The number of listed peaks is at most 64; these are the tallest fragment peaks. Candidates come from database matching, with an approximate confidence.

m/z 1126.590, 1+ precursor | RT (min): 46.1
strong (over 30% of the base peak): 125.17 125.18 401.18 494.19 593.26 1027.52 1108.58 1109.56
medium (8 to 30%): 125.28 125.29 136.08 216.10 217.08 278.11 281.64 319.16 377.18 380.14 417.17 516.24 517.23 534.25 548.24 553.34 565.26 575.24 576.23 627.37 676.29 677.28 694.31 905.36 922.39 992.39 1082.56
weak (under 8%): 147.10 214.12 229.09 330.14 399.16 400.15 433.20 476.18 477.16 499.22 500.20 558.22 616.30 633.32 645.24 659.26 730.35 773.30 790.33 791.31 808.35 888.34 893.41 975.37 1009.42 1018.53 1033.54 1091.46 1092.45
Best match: REDGSHILTV
Conf.: low, 60%
Other candidates: VNTDSGKLHVG (very low, 10%)
More than one sequence is compatible with the scan.
Measured neutral mass: 1125.583 Da
Annotation (first sequence): b3 (401.18) | prec-H2O (1108.58) | prec-NH3 (1109.56)
Probably co-isolated: SEYNVTNNSV, charge 1, m/z 1126.50; its peaks: b2 (217.08) | y3 (319.16) | b3 (380.14) | y4 (433.20) | b4 (494.19) | y5 (534.25) | b5 (593.26) | y6 (633.32) | b6 (694.31) | b7 (808.35) | b8 (922.39) | b9 (1009.42)

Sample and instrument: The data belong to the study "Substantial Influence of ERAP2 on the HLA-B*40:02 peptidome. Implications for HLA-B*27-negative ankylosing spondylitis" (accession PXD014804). Taxon: Homo sapiens. The sample: strain: HMy2.C1R transfected with HLA-B*40:02; material: B lymphoblastoid cells; extract: HLA class I-bound peptides (W6/32 immunoaffinity, acid elution). The peptides under study were measured in the absence of a protease digestion step. MS instrument: Q Exactive | fragmentation: HCD.